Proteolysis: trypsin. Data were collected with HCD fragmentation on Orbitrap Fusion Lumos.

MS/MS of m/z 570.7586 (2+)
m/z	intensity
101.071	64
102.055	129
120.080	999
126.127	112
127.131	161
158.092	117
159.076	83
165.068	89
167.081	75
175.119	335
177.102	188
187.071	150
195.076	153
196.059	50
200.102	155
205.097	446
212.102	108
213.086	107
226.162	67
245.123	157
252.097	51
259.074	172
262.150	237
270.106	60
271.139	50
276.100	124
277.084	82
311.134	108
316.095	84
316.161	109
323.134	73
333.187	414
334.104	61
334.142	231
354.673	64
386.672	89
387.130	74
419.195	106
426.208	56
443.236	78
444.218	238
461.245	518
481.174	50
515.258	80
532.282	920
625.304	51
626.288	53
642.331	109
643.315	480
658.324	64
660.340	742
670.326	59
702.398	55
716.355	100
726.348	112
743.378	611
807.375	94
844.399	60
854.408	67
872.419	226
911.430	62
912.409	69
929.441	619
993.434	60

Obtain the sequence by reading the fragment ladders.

A neutral mass of 1139.503 Da follows from the precursor at m/z 570.7586 with charge 2+.

Series: y; read from: C-terminus; start: water plus a proton (19.018):
y1 175.119: +156.101 = R
y2 262.150: +87.031 = S
y3 333.187: +71.037 = A
y4 461.245: +128.058 = Q
y5 532.282: +71.037 = A
y6 660.340: +128.058 = Q
y7 807.375: +147.035 = M(+15.99)
y9 993.434: +186.059 = a gap consistent with A + D, or E + G
From the last y ion to the intact peptide (MH+): 147.08 = F

b series read N-terminus first; origin at a proton (1.007):
b2 205.097: +204.090 = a gap consistent with F + G
b3 334.142: +129.045 = E
b4 481.174: +147.032 = M(+15.99)

Joining the ladders at b 205.097 and y 993.434: 57.01 = G

So the match is FGEM[Oxidation]QAQASR, and its mass works out to 1139.503 Da.

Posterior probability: 0.99
Marked peaks:
101.071: immonium Q
102.055: immonium E
120.080: immonium F
158.092: y1-NH3
159.076: AS internal
175.119: y1
177.102: a2
187.071: GE internal
200.102: QA internal
205.097: b2
245.123: y2-NH3
259.074: EM[Oxidation]-H2O internal
262.150: y2
271.139: AQA internal
276.100: M[Oxidation]Q internal
277.084: EM[Oxidation] internal
316.095: GEM[Oxidation]-H2O internal
316.161: y3-NH3
333.187: y3
334.104: GEM[Oxidation] internal
334.142: b3
443.236: y4-H2O
444.218: y4-NH3
461.245: y4
481.174: b4
515.258: y5-NH3
532.282: y5
642.331: y6-H2O
643.315: y6-NH3
660.340: y6
743.378: y7-CH4SO
807.375: y7
872.419: y8-CH4SO
929.441: y9-CH4SO
993.434: y9